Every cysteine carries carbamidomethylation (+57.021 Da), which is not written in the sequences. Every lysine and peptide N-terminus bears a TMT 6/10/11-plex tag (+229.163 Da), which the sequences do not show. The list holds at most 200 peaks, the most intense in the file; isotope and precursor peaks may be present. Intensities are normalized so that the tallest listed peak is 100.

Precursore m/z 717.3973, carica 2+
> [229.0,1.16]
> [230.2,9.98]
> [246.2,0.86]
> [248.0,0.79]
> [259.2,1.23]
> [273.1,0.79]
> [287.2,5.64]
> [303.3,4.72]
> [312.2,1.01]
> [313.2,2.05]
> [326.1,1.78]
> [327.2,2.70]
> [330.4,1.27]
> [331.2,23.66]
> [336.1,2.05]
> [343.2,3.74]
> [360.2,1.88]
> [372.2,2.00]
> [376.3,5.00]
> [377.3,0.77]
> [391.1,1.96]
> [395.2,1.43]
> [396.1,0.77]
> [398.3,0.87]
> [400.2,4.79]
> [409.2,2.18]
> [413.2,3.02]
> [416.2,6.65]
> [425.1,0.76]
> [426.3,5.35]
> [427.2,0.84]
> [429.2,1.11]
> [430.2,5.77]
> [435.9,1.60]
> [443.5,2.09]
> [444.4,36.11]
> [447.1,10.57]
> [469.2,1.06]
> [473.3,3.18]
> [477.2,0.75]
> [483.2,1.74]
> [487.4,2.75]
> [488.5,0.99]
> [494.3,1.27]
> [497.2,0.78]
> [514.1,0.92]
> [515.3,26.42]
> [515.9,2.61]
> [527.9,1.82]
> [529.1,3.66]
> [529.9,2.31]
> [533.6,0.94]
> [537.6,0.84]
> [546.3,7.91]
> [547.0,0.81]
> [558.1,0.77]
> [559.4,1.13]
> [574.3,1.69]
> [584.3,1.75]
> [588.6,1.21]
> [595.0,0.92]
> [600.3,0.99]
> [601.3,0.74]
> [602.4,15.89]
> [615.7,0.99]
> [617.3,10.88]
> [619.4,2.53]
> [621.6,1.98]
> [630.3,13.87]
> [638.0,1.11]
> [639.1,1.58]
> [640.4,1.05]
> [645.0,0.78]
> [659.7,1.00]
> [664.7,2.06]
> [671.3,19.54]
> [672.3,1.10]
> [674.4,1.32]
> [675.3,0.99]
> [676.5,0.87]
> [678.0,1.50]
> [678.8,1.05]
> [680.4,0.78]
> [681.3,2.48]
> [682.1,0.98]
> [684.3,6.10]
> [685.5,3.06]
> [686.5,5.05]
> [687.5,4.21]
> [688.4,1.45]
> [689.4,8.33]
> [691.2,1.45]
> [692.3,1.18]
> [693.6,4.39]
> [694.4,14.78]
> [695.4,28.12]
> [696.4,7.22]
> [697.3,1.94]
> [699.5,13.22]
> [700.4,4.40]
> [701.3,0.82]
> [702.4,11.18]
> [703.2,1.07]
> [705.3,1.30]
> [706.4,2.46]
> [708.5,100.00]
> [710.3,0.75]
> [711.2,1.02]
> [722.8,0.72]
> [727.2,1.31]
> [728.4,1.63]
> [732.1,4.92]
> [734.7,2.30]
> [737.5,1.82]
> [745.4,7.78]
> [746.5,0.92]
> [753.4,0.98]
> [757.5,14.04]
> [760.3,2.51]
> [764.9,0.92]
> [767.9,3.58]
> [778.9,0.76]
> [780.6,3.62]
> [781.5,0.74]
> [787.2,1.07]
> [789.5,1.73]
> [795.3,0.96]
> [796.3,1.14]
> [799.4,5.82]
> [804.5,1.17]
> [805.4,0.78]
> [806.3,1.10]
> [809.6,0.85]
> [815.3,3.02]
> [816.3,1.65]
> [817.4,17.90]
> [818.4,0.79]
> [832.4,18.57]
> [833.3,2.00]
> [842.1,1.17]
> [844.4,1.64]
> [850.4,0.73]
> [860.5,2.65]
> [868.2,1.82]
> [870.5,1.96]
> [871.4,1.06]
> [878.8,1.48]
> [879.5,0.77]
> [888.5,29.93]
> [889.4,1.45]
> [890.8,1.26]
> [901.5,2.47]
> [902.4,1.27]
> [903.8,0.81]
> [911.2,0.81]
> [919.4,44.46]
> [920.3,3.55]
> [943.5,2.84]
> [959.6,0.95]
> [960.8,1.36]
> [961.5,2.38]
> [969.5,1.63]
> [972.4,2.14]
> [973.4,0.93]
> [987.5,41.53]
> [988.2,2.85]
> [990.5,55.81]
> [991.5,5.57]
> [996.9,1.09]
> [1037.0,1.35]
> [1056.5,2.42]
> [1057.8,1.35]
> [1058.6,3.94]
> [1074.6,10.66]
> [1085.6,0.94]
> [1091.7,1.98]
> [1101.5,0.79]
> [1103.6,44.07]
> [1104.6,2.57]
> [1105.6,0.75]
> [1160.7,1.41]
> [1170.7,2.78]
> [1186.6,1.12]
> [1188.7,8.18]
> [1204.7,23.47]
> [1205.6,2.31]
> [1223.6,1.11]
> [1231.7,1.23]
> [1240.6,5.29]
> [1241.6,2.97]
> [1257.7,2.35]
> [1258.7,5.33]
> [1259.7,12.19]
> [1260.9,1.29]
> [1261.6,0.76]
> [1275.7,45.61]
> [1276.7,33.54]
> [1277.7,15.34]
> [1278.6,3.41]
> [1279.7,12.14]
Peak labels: 444.4 y3 +LRR; 745.4 y6 +DAD; 1103.6 y10; 430.2 b2 +TV; 689.4 b5 +TGT; 990.5 b8 +DAD; 1259.7 b10 +LR; 313.2 y2-H2O; 426.3 y3-H2O; 987.5 y9-NH3; 972.4 b8-H2O; 303.3 a1; 331.2 y2 or b1; 630.3 y5 or b10^2; 708.5 precursor-H2O^2; 427.2 y3-H2O iso1; 746.5 y6 iso1; 973.4 b8-H2O iso1; 991.5 b8 iso1; 1104.6 y10 iso1; 1260.9 b10 iso1
Putative peptide: TVTGTDADLRR
Certainty: 0.95
Not ruled out: none
Mods: only the fixed ones
Share of listed intensity explained: 34%
Backbone bonds with an ion: 5 of 10
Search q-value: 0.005

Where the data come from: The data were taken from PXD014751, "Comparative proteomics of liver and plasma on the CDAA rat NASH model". Derived from Rattus norvegicus. Sample details: strain: Han Wistar (RjHan:WI); time: 12 weeks on diet; diet: CDAA and CSAA animals mixed in one TMT plex. Proteolysis was carried out with trypsin. Instrument = Orbitrap Fusion Lumos; fragmentation = CID. Fragment masses are of low resolution, good to about 0.5 m/z.